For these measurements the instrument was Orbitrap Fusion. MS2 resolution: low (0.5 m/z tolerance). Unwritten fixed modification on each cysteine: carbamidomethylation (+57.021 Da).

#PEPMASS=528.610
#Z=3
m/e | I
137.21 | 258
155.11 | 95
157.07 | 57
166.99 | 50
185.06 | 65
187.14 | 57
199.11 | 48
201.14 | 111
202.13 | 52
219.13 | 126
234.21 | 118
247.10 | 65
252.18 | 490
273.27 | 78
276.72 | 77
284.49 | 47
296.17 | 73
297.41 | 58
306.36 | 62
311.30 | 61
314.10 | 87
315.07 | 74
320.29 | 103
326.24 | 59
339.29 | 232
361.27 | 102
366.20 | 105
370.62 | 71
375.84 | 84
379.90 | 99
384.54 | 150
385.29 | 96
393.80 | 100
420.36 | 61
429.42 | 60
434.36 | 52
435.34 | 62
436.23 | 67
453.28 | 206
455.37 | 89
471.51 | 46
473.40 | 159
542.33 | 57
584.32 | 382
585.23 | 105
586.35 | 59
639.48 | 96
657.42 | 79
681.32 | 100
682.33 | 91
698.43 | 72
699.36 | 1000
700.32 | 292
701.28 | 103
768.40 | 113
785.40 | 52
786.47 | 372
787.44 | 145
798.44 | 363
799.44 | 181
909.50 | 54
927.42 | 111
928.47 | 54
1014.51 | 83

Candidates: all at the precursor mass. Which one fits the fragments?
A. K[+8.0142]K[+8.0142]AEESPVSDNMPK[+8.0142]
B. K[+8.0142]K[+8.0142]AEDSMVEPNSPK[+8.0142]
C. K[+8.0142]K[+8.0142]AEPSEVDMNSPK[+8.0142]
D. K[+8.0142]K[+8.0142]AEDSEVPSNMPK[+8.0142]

Candidate C: K[+8.0142]K[+8.0142]AEPSEVDMNSPK[+8.0142].

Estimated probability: 99%
Identified fragments:
b2++ or y1-H2O 137.21
y1 155.11
y2-H2O 234.21
y2 252.18
b2 273.27
b3-H2O 326.24
y3 339.29
b7++ 393.80
b8-H2O++ 434.36
y4-H2O 435.34
y4-NH3 436.23
y4 453.28
b4-H2O or y8-H2O++ 455.37
b4 473.40
y5 584.32
y5 13C 585.23
b6-H2O 639.48
b6 657.42
y6-H2O 681.32
y6 699.36
y6 13C 700.32
b7-H2O 768.40
b7 786.47
b7 13C 787.44
y7 798.44
y7 13C 799.44
y8-H2O 909.50
y8 927.42
y8 13C 928.47
y9 1014.51